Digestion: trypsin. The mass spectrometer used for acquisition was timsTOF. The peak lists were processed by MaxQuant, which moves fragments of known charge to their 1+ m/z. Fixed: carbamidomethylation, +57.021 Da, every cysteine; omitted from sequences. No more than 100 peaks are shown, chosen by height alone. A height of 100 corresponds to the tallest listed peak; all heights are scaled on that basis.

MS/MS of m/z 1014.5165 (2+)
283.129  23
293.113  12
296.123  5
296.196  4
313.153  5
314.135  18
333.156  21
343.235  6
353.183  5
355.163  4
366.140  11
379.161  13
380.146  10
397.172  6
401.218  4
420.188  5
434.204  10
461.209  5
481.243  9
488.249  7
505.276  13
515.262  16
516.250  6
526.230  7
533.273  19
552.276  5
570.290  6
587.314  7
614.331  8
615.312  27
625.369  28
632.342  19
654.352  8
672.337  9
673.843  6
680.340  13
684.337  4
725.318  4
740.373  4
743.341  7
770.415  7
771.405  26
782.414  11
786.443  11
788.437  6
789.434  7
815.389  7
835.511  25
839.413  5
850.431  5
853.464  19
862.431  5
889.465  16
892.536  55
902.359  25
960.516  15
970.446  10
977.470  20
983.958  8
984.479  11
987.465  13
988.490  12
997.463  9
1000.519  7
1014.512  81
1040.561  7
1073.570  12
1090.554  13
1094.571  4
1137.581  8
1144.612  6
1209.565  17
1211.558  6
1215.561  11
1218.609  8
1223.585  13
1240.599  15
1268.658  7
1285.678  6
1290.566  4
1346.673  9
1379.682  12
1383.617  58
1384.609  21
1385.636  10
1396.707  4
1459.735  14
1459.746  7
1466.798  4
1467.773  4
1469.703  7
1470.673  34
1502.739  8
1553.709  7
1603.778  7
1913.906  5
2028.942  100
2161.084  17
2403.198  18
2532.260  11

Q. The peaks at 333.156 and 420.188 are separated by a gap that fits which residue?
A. The difference is 87.032, which corresponds to serine (S), residue mass 87.032.

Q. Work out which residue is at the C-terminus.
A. Residue: tyrosine (Y).

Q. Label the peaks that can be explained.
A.
283.129  y(2)
333.156  b(3)
379.161  y(3)-H2O
380.146  y(3)-NH3
397.172  y(3)
420.188  b(4)
434.204  internal AFNT
505.276  a(5)
515.262  b(5)-H2O
516.250  b(5)-NH3
526.230  y(4)-H2O
533.273  b(5)
614.331  b(6)-H2O
615.312  b(6)-NH3
632.342  b(6)
672.337  b(7)-NH3
743.341  y(6)
770.415  b(8)-H2O
771.405  b(8)-NH3
788.437  b(8)
984.479  y(8)
1014.512  precursor(2+)
1240.599  y(10)
1268.658  b(12)-NH3
1467.773  b(14)-NH3

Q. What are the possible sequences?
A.
  FANSLVGVQQQLQAFNTY (prob. 99%)

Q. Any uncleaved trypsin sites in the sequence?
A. There are none.

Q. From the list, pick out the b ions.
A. b3, b4, b5, b6 and b8.